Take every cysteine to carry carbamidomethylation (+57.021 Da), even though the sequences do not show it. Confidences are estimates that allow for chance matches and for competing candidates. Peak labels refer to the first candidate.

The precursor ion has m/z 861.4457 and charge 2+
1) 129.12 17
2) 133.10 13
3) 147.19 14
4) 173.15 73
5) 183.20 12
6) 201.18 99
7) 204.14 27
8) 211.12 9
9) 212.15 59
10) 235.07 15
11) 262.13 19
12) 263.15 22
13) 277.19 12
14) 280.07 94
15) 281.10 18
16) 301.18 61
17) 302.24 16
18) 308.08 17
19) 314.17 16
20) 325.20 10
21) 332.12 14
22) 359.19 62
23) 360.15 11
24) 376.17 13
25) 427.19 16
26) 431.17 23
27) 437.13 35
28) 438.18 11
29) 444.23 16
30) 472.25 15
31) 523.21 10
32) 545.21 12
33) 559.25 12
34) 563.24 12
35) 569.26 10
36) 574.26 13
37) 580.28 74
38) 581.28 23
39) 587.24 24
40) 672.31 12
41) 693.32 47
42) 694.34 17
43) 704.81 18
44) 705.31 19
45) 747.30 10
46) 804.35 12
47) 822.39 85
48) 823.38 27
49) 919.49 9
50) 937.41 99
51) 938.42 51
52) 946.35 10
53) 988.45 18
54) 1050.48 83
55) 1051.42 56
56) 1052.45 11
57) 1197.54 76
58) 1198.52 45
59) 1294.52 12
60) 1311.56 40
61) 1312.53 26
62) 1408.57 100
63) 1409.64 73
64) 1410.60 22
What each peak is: y2 262.13, y3 376.17, y4 523.21, y5 580.28, y6 693.32, y7 822.39, y8 937.41, y9 1050.48, y10 1197.54, y11 1311.56, y12 1408.57, y12^2+ 705.31, b2 201.18, b3 314.17, b6 672.31, y5-NH3 563.24, y7-H2O 804.35, y11-NH3 1294.52, b2-H2O 183.20, a2 173.15, y5 iso1 581.28, y6 iso1 694.34, y7 iso1 823.38, y8 iso1 938.42, y9 iso1 1051.42, y10 iso1 1198.52, y11 iso1 1312.53, y12 iso1 1409.64
Top candidate: TVLPNFLDELGFNSR (99%)
Elemental formula: C78H120N20O24
Theoretical neutral mass: 1720.8784 Da
Precursor mass error: -0.9 ppm
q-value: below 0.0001
Measured neutral mass: 1720.877 Da
Order taken from the database: T1-V2, S14-R15

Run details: The specimen is from Trichodesmium erythraeum IMS101. Sample conditions: strain: IMS101. The peptides result from digestion with trypsin. What were the spectra measured on? Orbitrap Fusion. Fragment masses are of low resolution, good to about 0.5 m/z.